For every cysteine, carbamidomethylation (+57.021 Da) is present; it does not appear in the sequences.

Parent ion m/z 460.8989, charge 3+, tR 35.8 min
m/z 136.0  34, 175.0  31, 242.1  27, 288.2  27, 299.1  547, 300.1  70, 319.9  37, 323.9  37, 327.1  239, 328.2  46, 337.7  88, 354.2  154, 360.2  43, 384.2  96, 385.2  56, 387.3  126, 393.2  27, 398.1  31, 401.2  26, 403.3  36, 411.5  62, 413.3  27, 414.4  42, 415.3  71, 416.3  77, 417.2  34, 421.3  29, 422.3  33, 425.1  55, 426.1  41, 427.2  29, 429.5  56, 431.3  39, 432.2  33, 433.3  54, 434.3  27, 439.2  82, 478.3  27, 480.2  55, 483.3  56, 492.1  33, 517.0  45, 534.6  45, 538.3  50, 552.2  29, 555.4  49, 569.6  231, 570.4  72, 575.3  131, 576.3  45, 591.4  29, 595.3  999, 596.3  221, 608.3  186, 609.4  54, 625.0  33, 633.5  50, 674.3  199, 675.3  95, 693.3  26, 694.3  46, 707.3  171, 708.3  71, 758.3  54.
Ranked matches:
1) KFSDPVVQSDMK (near certain)
Monoisotopic mass: 1379.6755 Da
Matched intensity: 25%
Neutral mass: 1379.675 Da
Order not shown by the fragments: K1-D4, D10-K12
Explained peaks: y3 at 393.2; y4 at 480.2; y5 at 608.3; y6 at 707.3; y6++ at 354.2; b4 at 478.3; b5 at 575.3; b6 at 674.3; b6++ at 337.7; b7++ at 387.3; b5 isotope at 576.3; y5 isotope at 609.4; b6 isotope at 675.3; y6 isotope at 708.3

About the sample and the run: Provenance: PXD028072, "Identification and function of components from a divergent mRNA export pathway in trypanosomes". Sample: Trypanosoma cruzi Dm28c. Sample details: strain: Dm28c; genotype: wild type. Proteins were digested with trypsin. Acquisition was done on LTQ Orbitrap XL ETD. Fragment tolerance: 0.5 m/z.